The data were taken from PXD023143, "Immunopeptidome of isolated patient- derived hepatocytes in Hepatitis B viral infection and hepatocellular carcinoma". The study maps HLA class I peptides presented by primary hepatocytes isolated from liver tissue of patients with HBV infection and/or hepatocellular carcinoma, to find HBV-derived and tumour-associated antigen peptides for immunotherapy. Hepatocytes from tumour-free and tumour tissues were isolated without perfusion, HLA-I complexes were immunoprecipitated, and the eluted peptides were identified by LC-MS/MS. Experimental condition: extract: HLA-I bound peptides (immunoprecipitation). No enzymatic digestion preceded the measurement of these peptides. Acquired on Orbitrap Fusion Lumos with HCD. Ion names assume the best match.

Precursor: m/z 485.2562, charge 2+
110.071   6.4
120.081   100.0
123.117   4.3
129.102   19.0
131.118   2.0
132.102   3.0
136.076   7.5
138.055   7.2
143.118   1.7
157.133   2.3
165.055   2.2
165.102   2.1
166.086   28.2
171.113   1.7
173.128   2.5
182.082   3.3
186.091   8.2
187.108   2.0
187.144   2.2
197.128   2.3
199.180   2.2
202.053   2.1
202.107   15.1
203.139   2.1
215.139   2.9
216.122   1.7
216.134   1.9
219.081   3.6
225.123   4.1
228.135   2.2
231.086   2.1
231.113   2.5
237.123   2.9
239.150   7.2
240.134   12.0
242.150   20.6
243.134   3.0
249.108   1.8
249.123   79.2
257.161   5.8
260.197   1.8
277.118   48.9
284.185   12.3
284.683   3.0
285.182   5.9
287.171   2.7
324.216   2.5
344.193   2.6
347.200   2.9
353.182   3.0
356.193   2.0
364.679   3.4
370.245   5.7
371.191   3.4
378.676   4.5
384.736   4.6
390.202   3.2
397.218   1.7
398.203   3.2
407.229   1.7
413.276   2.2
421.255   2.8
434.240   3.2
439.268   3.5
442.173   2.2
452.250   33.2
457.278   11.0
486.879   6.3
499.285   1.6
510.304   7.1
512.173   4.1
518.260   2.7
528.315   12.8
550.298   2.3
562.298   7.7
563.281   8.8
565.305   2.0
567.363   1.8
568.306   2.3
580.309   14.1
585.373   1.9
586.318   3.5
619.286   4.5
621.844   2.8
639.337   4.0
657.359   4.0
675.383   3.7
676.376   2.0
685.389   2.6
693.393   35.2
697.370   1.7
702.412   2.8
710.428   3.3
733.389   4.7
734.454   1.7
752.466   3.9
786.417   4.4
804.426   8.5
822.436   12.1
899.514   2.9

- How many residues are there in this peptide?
  8 residues long.

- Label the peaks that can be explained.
  166.086: y1 | 237.123: y2 | 452.250: y4 | 580.309: y5 | 693.393: y6 | 347.200: y6++ | 822.436: y7 | 277.118: b2 | 390.202: b3 | 518.260: b4 | 733.389: b6 | 804.426: b7 | 434.240: y4-H2O | 562.298: y5-H2O | 563.281: y5-NH3 | 675.383: y6-H2O | 786.417: b7-H2O | 249.123: a2 | 215.139: internal EL-CO | 216.134: internal KS | 225.123: internal EL-H2O | 242.150: internal LQ | 243.134: internal EL | 257.161: internal QK | 287.171: internal KSA | 344.193: internal QKS | 353.182: internal ELQ-H2O | 370.245: internal LQK | 371.191: internal ELQ | 457.278: internal LQKS | 499.285: internal ELQK | 120.081: immonium F

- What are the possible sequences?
  FELQKSAF
ID confidence: 99%
Lower-ranked matches: none close

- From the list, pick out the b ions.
  b2, b3, b4, b6 and b7.